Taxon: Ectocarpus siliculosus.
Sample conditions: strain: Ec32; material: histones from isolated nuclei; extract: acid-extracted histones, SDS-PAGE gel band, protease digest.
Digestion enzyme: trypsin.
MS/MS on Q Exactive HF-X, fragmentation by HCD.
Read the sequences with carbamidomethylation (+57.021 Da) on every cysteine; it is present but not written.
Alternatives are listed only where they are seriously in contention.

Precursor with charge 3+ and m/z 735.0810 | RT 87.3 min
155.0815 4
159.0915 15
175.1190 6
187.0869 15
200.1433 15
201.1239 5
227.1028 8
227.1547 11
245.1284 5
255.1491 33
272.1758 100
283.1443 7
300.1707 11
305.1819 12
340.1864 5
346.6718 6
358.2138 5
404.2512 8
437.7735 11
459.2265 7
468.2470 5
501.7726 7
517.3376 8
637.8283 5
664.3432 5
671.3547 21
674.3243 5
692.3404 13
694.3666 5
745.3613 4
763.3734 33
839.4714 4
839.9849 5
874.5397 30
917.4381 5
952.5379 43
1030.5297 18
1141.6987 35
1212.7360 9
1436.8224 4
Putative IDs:
1. WIPELQSHAPGIPFILVGTK, 90%
Calculated monoisotopic mass: 2202.2201 Da | Error: +0.5 ppm | Share of listed intensity explained: 60% | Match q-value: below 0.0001 | From protein: RAC, RHO family GTPase (RAC, D8LIW3)
Peak assignments: 155.0815: internal-PG, 159.0915: W immonium, 227.1028: internal-PE, 245.1284: internal-PF, 272.1758: a2, 300.1707: b2, 305.1819: y3, 340.1864: internal-IPE, 358.2138: internal-IPF, 404.2512: y4, 437.7735: y8++, 468.2470: internal-PELQ, 517.3376: y5, 692.3404: internal-PELQSH, 874.5397: y8, 952.5379: y18++, 1141.6987: y11, 1212.7360: y12, 1436.8224: y14